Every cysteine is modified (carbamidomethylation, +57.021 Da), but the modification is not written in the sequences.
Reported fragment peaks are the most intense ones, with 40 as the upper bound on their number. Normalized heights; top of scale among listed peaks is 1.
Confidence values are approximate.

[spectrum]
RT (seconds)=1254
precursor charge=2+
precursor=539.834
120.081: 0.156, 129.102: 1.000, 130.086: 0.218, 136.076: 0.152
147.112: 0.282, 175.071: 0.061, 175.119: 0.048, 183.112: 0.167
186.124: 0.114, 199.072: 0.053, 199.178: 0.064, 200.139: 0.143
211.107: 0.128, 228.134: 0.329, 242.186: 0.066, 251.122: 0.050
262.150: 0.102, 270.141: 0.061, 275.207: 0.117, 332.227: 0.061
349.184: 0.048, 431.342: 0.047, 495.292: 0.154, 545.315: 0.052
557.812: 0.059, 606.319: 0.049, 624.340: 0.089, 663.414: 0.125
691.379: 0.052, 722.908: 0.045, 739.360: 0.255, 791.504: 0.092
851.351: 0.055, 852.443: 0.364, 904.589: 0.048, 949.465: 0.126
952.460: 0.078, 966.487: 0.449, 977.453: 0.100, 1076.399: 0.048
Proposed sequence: SSIKFQLKK - very high, 99%
Calculated monoisotopic mass: 1077.6546 Da; Matched intensity: 40%; Backbone bonds with an ion: 6 of 8
Fragment ions: 147.112 -> y1; 275.207 -> y2; 663.414 -> y5; 791.504 -> y6; 904.589 -> y7; 175.071 -> b2; 691.379 -> b6; 129.102 -> y1-18; 130.086 -> y1-17; 270.141 -> b3-18; 545.315 -> b5-18; 120.081 -> immonium F

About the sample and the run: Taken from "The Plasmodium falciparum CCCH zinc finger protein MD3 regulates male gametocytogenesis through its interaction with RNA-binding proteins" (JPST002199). Digested with trypsin. Spectra were acquired by HCD fragmentation.